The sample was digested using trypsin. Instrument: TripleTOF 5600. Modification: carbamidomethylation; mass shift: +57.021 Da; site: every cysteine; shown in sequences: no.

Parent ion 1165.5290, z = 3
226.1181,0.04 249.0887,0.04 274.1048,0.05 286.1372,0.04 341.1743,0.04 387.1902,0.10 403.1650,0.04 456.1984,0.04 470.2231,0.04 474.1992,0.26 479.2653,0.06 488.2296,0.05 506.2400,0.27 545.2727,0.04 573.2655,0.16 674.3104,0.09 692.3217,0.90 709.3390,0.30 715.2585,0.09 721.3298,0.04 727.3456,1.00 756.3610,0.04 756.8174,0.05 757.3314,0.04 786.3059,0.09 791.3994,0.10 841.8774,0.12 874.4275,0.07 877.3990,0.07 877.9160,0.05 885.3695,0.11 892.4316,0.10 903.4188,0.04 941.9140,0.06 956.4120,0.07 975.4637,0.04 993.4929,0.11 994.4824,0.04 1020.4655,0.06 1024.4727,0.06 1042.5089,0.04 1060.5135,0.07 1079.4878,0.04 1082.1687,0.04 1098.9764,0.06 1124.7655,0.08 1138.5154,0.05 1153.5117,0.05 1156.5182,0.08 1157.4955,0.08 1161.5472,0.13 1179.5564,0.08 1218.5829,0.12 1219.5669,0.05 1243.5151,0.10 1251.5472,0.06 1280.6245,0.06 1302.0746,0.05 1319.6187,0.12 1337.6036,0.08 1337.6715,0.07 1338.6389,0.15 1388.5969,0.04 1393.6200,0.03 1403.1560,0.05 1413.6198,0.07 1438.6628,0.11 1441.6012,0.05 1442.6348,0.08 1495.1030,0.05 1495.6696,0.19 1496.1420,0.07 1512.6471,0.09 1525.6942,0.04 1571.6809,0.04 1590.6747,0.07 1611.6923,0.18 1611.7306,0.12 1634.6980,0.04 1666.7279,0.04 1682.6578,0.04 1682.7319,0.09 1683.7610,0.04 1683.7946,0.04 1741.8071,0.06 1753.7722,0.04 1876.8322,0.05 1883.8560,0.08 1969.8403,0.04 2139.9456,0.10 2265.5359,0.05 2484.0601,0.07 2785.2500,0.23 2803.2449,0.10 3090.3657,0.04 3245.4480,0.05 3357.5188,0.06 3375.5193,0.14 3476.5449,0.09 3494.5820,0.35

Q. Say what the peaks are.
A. 226.1181 [internal PQ]; 249.0887 [b2]; 286.1372 [internal DGL]; 387.1902 [y4-H2O]; 456.1984 [b4-H2O]; 474.1992 [b4]; 488.2296 [y5-H2O]; 506.2400 [y5]; 674.3104 [y6-H2O]; 692.3217 [y6]; 709.3390 [b7-H2O]; 727.3456 [b7]; 791.3994 [y7]; 874.4275 [y8-H2O]; 892.4316 [y8]; 975.4637 [y9-H2O]; 993.4929 [y9]; 1024.4727 [b10]; 1153.5117 [b11]; 1161.5472 [y10-H2O]; 1179.5564 [y10]; 1280.6245 [y11]; 1319.6187 [y12-H2O]; 1337.6036 [y12]; 1438.6628 [y13]; 1441.6012 [b14]; 1512.6471 [b15]; 1525.6942 [y14]; 1611.7306 [b16]; 1682.7319 [b17]; 1741.8071 [y16]; 1753.7722 [b18]; 1883.8560 [y18]; 1969.8403 [b20]; 2139.9456 [b22-H2O]; 2484.0601 [b25-H2O]; 2785.2500 [b28-H2O]; 2803.2449 [b28]; 3090.3657 [b30]; 3245.4480 [b32-NH3]; 3357.5188 [b33-H2O]; 3375.5193 [b33]

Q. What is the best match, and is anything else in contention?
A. M[+15.9949]TPQPGVPAEECGAAVAAESSTGTWTTVWTDGLT (confidence 99%)